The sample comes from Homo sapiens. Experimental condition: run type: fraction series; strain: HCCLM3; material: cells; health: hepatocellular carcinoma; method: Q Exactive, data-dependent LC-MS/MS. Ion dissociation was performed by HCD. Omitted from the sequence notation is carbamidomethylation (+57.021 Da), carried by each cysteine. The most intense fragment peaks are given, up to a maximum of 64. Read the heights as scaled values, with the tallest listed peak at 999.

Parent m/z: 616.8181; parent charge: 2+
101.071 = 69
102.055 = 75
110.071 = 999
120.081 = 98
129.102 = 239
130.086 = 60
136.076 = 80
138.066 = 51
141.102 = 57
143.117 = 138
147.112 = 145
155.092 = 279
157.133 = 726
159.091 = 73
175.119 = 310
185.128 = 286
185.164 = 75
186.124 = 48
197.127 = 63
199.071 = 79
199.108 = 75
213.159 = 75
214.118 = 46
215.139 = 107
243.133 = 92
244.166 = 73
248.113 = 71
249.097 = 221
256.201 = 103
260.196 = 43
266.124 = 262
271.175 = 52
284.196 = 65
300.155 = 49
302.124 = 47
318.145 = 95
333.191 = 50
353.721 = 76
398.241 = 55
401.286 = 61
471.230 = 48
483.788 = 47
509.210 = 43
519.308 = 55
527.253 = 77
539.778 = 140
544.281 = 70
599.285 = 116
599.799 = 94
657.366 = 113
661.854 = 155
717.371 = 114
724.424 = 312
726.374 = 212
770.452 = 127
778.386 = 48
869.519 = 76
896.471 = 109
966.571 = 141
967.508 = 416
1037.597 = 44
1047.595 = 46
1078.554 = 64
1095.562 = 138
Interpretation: HQAGDHWLIR
Probability correct: 0.99
Mods: none
Elemental formula: C55H81N19O14
Theoretical neutral mass: 1231.6210 Da
Mass error: +0.5 ppm
Matched intensity: 39%
Cleavages seen: 6 of 9
Source protein: Major vault protein (MVP, Q14764)
Residues: 351-360
Protein's organism: Homo sapiens
Measured neutral mass: 1231.622 Da
Peak identities: y1 (175.119), y3 (401.286), y5 (724.424), y7 (896.471), y8 (967.508), y9 (1095.562), b2 (266.124), b5 (509.210), y2-NH3 (271.175), y9-NH3²⁺ (539.778), b2-H2O (248.113), b2-NH3 (249.097), immonium Q (101.071), immonium H (110.071), immonium W (159.091)